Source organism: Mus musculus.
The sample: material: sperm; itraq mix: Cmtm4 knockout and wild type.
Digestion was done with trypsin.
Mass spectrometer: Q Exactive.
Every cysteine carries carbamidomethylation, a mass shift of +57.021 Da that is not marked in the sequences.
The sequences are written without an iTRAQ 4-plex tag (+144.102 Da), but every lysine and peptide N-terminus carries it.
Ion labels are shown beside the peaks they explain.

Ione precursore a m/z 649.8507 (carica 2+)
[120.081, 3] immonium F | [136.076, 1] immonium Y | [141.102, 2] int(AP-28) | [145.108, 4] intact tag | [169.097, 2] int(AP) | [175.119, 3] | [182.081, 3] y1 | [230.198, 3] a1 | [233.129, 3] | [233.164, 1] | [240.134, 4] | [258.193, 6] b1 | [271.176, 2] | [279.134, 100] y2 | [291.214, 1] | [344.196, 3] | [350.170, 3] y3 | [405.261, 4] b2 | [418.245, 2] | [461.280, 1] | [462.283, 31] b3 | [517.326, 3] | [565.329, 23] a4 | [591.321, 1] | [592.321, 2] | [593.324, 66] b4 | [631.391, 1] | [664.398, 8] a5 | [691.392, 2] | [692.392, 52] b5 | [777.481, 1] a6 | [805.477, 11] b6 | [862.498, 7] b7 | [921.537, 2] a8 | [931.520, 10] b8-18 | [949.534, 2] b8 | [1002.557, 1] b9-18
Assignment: LFGMVLGSAPY
Match probability: 99%
Close rivals: none in contention
Calculated monoisotopic mass: 1297.6862 Da
Matched intensity: 92%
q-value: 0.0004
Protein: MICOS complex subunit Mic60 (Immt, Q8CAQ8)
Position in protein: 85-95
Observed mass: 1297.687 Da